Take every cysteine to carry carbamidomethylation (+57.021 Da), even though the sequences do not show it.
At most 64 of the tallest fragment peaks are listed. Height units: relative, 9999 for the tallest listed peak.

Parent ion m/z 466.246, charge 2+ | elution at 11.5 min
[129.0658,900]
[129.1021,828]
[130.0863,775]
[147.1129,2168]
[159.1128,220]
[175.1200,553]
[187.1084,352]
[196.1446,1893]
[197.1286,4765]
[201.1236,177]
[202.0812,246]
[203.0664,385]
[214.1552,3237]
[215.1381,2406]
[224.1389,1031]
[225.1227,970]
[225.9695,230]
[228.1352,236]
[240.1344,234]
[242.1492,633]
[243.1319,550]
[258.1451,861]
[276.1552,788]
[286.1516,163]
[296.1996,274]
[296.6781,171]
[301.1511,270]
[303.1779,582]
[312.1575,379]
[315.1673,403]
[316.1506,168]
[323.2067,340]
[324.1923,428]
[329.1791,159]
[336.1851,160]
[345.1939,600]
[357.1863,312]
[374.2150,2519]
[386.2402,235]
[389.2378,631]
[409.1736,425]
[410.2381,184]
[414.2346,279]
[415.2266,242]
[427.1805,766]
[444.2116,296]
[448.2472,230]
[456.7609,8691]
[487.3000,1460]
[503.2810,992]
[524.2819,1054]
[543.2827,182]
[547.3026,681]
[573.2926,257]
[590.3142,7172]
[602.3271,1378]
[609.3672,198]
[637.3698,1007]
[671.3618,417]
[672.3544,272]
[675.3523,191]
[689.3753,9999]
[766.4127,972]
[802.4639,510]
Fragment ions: 129.1021 [y(1)-H2O]; 130.0863 [y(1)-NH3]; 147.1129 [y(1)]; 258.1451 [y(2)-H2O]; 276.1552 [y(2)]; 301.1511 [internal NVS]; 315.1673 [internal SNL]; 336.1851 [y(6)-H2O(2+)]; 345.1939 [y(6)(2+)]; 389.2378 [y(3)]; 414.2346 [internal VSNL]; 503.2810 [y(4)]; 573.2926 [y(5)-NH3]; 590.3142 [y(5)]; 671.3618 [y(6)-H2O]; 672.3544 [y(6)-NH3]; 689.3753 [y(6)]
ID: QNVSNLEK
Estimated confidence: 99%
PTMs: none | Molecular formula: C38H66N12O15 | Calculated monoisotopic mass: 930.4771 Da | Bonds covered: 6 of 7 | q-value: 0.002 | Precursor neutral mass: 930.477 Da | Order not shown by the fragments: Q1-N2

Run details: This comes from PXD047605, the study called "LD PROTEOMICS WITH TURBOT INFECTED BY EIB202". This sample is of Scophthalmus maximus origin. Digest: trypsin. The peptide ions were fragmented by HCD; the mass spectrometer was Q Exactive HF.